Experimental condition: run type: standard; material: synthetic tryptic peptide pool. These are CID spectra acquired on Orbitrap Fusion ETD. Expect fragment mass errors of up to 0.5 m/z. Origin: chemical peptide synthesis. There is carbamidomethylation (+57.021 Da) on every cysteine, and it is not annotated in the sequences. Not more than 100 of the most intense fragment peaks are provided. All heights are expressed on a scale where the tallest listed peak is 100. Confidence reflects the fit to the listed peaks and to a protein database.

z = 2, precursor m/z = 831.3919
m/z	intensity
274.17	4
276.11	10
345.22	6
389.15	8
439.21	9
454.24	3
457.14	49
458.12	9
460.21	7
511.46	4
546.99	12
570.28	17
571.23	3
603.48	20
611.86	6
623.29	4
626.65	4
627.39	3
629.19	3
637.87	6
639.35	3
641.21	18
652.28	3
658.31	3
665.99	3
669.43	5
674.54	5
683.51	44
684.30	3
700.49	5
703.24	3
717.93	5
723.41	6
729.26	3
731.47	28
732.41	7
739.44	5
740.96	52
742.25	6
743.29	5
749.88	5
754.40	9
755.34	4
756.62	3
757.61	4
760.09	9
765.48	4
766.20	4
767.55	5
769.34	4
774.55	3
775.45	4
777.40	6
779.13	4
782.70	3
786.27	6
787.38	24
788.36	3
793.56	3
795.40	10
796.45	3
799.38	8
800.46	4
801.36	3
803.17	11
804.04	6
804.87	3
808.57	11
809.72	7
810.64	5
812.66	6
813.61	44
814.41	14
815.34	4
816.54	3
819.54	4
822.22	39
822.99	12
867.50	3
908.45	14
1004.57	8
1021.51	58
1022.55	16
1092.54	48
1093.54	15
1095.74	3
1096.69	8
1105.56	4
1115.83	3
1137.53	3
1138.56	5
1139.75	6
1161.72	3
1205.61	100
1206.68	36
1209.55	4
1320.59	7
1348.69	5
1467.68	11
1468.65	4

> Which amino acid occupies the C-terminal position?
It is tyrosine (Y).

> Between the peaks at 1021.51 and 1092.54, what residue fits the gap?
The residue mass of alanine (A) is 71.04, which matches the gap of 71.03.

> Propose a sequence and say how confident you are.
1) GHFNTTHLLALCDY	high

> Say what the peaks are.
439.21 b4-NH3, 457.14 y3, 458.12 y3 isotope, 546.99 b10^2, 570.28 y4, 571.23 y4 isotope, 603.48 b11^2, 623.29 y5-H2O, 641.21 y5, 658.31 b6, 683.51 b12^2, 740.96 b13^2, 754.40 y6, 755.34 y6 isotope, 777.40 b7-H2O, 795.40 b7, 796.45 b7 isotope, 803.17 y13^2, 822.22 prec-H2O^2, 867.50 y7, 908.45 b8, 1021.51 b9, 1022.55 b9 isotope, 1092.54 b10, 1093.54 b10 isotope, 1105.56 y9, 1205.61 b11, 1320.59 y11, 1348.69 b12-NH3, 1467.68 y12, 1468.65 y12 isotope

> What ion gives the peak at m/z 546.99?
The peak at m/z 546.99 is the ion b10^2, which here means the first 10 residues (GHFNTTHLLA), charge 2+.

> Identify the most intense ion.
The peak at m/z 1205.61 belongs to b11, i.e. the first 11 residues (GHFNTTHLLAL), charge 1+.

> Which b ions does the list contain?
b6, b7, b8, b9, b10, b11, b12 and b13.

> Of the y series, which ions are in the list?
y3, y4, y5, y6, y7, y9, y11, y12 and y13.